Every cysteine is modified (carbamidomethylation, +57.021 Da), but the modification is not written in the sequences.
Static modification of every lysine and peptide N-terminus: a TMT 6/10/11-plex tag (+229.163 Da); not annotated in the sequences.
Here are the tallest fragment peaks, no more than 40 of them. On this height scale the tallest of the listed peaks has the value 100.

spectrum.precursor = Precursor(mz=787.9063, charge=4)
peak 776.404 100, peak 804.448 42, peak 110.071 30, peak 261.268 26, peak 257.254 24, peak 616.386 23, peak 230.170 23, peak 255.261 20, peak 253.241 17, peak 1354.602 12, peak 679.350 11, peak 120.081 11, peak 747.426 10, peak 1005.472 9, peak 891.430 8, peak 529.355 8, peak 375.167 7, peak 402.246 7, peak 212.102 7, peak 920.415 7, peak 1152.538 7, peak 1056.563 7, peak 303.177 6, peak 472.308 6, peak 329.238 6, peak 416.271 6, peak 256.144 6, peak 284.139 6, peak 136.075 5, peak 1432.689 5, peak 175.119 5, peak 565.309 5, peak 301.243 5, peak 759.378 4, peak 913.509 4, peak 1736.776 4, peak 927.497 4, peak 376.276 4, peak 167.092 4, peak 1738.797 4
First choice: VSLSMGHGGKPWVSDFNDPNYVAGR (99%)
PTMs: only the fixed ones; Molecular formula: C135[13C]8H216N36[15N]2O40S; Mass error: -0.2 ppm; Bonds covered: 16 of 24; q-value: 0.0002; Organism: Mytilus galloprovincialis; Order taken from the database: H7-V13, S14-D15, A23-G24
Peak labels:
m/z 776.404: y7
m/z 804.448: b6
m/z 110.071: imm. H
m/z 616.386: b4
m/z 230.170: tag ion
m/z 1354.602: y12
m/z 679.350: y6
m/z 120.081: imm. F
m/z 747.426: b5
m/z 1005.472: y9
m/z 891.430: y8
m/z 529.355: b3
m/z 375.167: internal PNY
m/z 402.246: y4
m/z 212.102: internal PN
m/z 1152.538: y10
m/z 303.177: y3
m/z 472.308: internal GGK
m/z 329.238: b1
m/z 416.271: b2
m/z 256.144: internal PW-CO
m/z 284.139: internal PW
m/z 136.075: imm. Y
m/z 175.119: y1
m/z 565.309: y5
m/z 301.243: a1
m/z 759.378: y7-NH3

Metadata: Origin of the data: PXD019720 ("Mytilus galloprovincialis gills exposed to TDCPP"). Material from Mytilus galloprovincialis was analysed. Sample conditions: run type: fraction series; material: gills; mixed conditions: control, solvent control (acetone) and TDCPP 10 µg/L at 7 and 28 days; extract: high pH reversed-phase peptide fraction; fraction: fraction 7. The protease used was trypsin. Spectra were acquired on LTQ Orbitrap Elite.